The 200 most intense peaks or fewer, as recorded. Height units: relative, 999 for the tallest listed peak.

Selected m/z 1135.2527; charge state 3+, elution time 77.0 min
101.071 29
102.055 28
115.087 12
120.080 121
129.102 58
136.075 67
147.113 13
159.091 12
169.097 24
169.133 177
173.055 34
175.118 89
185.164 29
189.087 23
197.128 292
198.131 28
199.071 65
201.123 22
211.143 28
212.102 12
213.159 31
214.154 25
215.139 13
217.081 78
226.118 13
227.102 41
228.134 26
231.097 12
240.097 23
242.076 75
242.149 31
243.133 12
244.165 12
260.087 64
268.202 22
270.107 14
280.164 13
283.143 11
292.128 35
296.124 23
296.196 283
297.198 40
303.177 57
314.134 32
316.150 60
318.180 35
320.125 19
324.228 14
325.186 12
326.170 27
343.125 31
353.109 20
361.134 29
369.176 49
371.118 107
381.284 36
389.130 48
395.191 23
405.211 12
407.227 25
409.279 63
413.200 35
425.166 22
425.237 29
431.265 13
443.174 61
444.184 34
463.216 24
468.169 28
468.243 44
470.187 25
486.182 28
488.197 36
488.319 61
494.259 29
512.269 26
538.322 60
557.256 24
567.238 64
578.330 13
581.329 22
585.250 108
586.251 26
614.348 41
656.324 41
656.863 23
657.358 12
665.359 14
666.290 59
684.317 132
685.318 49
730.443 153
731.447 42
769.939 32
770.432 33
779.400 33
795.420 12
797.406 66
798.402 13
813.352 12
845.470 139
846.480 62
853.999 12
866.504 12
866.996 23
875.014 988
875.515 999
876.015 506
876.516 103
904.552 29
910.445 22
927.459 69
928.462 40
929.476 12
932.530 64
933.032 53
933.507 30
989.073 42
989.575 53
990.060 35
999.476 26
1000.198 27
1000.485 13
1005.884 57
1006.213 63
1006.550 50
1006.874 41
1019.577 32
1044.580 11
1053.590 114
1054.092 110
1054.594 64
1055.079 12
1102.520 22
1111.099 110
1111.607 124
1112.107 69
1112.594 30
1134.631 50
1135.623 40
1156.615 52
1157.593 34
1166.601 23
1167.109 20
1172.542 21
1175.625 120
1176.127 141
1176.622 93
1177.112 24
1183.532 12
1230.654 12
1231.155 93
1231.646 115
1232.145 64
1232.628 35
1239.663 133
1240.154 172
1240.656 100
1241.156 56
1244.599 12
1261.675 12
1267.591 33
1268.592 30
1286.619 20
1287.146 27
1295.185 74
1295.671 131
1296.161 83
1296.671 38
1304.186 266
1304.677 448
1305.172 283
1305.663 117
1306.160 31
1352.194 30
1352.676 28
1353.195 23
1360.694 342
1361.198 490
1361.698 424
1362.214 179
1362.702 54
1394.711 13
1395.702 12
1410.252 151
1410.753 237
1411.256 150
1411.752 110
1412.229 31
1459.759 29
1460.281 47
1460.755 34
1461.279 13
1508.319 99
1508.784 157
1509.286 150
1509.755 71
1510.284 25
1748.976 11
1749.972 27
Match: GDSEPVVIEQEDEIDPILLRPVDDLELTVR
Est. probability: 0.99
Lower-ranked matches: n/a
Modifications: none
Elemental formula: C148H243N37O54
Share of listed intensity explained: 63%
Bond coverage: 21 of 29
Neutral mass: 3402.736 Da
Order taken from the database: G1-D2, P16-I17, P21-D23, L25-E26, L27-V29
Fragment assignments: 175.12 y1, 488.32 y4, 730.44 y6, 845.47 y7, 1156.62 y10, 656.86 y11(2+), 769.94 y13(2+), 875.01 y15(2+), 932.53 y16(2+), 989.07 y17(2+), 1053.59 y18(2+), 1111.10 y19(2+), 1175.63 y20(2+), 1239.66 y21(2+), 1304.19 y22(2+), 1410.25 y24(2+), 1508.32 y26(2+), 173.06 b2, 260.09 b3, 389.13 b4, 486.18 b5, 585.25 b6, 684.32 b7, 797.41 b8, 866.50 y15-17(2+), 1044.58 y18-18(2+), 1230.65 y21-18(2+), 1352.19 y23-17(2+), 242.08 b3-18, 371.12 b4-18, 468.17 b5-18, 567.24 b6-18, 361.13 a4, 557.26 a6, 656.32 a7, 169.13 int PV-28, 185.16 int VI-28, 189.09 int SE-28, 197.13 int PV, 199.07 int SE-18, 201.12 int TV, 211.14 int PI, 213.16 int VI, 215.14 int LT, 217.08 int SE, 227.10 int EP, 243.13 int IE, 296.12 int SEP-18, 296.20 int PVV, 314.13 int SEP, 324.23 int PIL, 326.17 int EPV, 409.28 int PVVI, 413.20 int SEPV, 425.24 int EPVV, 538.32 int PVVIE, 101.07 immonium Q, 102.06 immonium E, 198.13 int PV 13C, 297.20 int PVV 13C, 586.25 b6 13C, 657.36 y11(2+) 13C, 685.32 b7 13C, 731.45 y6 13C, 846.48 y7 13C, 875.52 y15(2+) 13C, 876.02 y15(2+) 13C2, 876.52 y15(2+) 13C3, 933.03 y16(2+) 13C, 989.58 y17(2+) 13C, 1054.09 y18(2+) 13C, 1054.59 y18(2+) 13C2, 1111.61 y19(2+) 13C, 1112.11 y19(2+) 13C2, 1176.13 y20(2+) 13C, 1176.62 y20(2+) 13C2, 1240.15 y21(2+) 13C, 1240.66 y21(2+) 13C2, 1241.16 y21(2+) 13C3, 1304.68 y22(2+) 13C, 1305.17 y22(2+) 13C2, 1305.66 y22(2+) 13C3, 1410.75 y24(2+) 13C, 1411.26 y24(2+) 13C2, 1411.75 y24(2+) 13C3

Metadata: Digestion was done with trypsin. Precursors were fragmented using HCD; instrument: Q Exactive HF.